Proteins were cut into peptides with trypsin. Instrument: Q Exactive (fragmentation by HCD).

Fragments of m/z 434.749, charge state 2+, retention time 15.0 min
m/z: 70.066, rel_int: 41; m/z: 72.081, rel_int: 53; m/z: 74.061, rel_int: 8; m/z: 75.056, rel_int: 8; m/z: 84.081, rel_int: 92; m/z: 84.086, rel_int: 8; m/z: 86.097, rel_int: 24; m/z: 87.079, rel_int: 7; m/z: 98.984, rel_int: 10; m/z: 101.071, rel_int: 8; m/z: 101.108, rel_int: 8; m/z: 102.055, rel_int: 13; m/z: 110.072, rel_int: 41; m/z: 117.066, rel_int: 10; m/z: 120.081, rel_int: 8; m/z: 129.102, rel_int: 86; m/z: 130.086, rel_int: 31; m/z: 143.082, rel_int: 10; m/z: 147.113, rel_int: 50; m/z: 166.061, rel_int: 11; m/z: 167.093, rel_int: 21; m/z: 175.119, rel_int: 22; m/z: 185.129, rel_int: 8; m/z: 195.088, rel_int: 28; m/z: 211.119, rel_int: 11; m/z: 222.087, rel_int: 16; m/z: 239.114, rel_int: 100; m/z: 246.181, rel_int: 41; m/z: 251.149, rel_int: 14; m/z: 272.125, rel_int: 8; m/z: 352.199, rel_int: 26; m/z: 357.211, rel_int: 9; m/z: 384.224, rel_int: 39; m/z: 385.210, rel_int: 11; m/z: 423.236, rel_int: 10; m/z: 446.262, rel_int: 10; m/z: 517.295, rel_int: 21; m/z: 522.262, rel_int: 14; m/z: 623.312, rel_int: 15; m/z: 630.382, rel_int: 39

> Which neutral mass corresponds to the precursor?
867.483 Da. Working: subtract the proton mass 1.00728 from the m/z, then multiply by 2.

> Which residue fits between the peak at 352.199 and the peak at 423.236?
The step is 71.037; alanine (A) has residue mass 71.037 and matches it.

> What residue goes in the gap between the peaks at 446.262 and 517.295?
Here the gap is 71.033, a match for alanine (A) with its residue mass of 71.037.

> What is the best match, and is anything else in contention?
{"THLAAEVK": "99%"}

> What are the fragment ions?
239.11 b(2), 84.08 immonium K-NH3, 129.10 y(1)-H2O, 72.08 immonium V, 147.11 y(1), 110.07 immonium H, 246.18 y(2), 384.22 y(7)++, 630.38 y(6), 130.09 y(1)-NH3, 352.20 b(3), 86.10 immonium L/I, 517.30 y(5), 623.31 b(6), 251.15 internal HL, 102.06 immonium E, 211.12 a(2), 385.21 internal LAAE, 446.26 y(4), 423.24 b(4), 143.08 internal AA, 357.21 y(3)-H2O, 185.13 internal LA, 272.13 internal AAE, 74.06 a(1), 101.11 immonium K

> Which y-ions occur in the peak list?
y1, y2, y4, y5, y6 and y7.

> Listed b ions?
b2, b3, b4 and b6.